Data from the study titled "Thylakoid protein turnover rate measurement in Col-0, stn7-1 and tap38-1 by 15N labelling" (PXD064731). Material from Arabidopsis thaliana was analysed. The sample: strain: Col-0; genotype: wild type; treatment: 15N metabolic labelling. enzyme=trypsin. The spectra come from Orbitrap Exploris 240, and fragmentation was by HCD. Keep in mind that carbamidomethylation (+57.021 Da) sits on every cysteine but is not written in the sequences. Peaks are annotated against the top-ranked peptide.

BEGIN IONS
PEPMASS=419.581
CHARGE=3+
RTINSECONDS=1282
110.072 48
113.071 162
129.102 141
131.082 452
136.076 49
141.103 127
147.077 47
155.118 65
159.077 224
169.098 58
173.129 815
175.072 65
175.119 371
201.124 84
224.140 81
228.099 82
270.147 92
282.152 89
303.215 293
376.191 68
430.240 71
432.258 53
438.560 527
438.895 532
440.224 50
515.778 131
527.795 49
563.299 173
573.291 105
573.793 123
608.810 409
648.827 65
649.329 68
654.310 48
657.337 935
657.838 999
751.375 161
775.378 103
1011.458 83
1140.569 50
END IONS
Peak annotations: 110.072 = imm(H); 175.119 = y1; 430.240 = y4
Call: GHLVHVAIPASR
Match confidence: speculative
Other contenders: none close
Precursor neutral mass: 1255.721 Da